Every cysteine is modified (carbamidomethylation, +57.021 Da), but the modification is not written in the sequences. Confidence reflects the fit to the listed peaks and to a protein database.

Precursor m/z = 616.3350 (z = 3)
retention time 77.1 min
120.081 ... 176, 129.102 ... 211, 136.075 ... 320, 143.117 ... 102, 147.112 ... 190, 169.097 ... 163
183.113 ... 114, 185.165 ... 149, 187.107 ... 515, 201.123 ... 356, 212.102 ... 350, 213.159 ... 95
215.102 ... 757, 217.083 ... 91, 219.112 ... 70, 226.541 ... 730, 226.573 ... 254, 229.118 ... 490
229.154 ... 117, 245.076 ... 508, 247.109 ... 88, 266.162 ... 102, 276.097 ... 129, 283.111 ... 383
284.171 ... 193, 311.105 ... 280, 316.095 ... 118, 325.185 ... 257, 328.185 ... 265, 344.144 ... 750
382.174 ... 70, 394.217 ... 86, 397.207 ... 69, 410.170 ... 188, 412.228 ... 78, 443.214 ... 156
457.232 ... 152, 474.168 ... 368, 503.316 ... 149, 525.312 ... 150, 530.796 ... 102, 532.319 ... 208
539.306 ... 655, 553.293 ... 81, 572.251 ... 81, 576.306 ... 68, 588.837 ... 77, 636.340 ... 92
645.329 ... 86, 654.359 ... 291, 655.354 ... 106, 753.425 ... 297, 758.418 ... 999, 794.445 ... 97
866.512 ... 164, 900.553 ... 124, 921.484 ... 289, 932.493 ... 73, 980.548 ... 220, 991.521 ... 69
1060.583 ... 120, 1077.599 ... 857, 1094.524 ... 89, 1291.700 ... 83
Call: VDEVIDVPNLVEIQHK
Certainty: secure, 99%
Modified residues: none
Calculated monoisotopic mass: 1845.9836 Da
Precursor mass error: -0.2 ppm
Intensity explained: 45%
Cleavages seen: 14 of 15
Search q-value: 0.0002
Protein: DNA-directed RNA polymerase subunit beta (rpoB, A0ABX5QTE0)
Residues: 17-32
Organism: Fervidobacterium changbaicum
Order not fixed by the main ion series: V1-D2
Peak labels:
ion	m/z
y1	147.112
y2	284.171
y3	412.228
y4	525.312
y5	654.359
y6	753.425
y7	866.512
y8	980.548
y9	1077.599
y9++	539.306
y10++	588.837
y11	1291.700
b2	215.102
b3	344.144
b4	443.214
y1-H2O	129.102
y2-H2O	266.162
y3-H2O	394.217
y5-H2O	636.340
y9-NH3	1060.583
y9-NH3++	530.796
a2	187.107
int(PNL)	325.185
int(VID)	328.185
int(PNLVE)	553.293

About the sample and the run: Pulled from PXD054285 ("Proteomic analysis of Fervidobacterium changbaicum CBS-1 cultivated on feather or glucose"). This one is from Fervidobacterium changbaicum. The sample: strain: CBS-1; genome: CP026721. The protease used was trypsin. These spectra were measured on Orbitrap Exploris 480.